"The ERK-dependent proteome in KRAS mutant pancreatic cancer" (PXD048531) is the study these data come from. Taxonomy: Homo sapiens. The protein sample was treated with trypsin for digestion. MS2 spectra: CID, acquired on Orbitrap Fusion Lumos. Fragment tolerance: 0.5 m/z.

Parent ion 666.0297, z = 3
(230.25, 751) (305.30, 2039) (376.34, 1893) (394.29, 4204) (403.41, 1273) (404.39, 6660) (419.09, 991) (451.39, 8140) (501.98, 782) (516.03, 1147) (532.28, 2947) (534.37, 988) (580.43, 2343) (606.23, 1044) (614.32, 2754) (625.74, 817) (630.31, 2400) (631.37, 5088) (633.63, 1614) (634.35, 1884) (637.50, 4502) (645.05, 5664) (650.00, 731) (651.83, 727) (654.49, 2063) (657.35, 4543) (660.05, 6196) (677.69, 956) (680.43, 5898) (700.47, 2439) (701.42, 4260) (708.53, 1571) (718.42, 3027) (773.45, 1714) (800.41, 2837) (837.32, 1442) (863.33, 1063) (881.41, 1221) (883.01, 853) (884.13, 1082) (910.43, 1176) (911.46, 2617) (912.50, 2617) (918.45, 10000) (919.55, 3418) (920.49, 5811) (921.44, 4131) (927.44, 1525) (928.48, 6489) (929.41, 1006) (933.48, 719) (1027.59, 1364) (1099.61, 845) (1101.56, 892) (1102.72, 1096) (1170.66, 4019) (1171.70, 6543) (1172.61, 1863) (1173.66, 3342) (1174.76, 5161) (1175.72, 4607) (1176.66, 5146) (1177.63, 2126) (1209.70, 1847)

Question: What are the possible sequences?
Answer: (tmtpro)-NRPDSGVEEAWK(tmtpro)
Confidence: 99%

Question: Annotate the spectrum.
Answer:
m/z 394.29: b4²⁺
m/z 419.09: b1 or y4²⁺
m/z 451.39: y1
m/z 516.03: b7²⁺
m/z 580.43: b8²⁺
m/z 637.50: y2
m/z 645.05: b9²⁺
m/z 654.49: b3-H2O or y9-NH3²⁺
m/z 660.05: precursor-H2O³⁺
m/z 680.43: b10²⁺
m/z 708.53: y3
m/z 773.45: b11²⁺
m/z 837.32: y4
m/z 1209.70: y8

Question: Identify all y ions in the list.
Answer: y1, y2, y3, y4 and y8.

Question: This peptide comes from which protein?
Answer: Periplakin (PPL, O60437), residues 883 to 894.

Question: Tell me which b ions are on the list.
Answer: b4, b7, b8, b9, b10 and b11.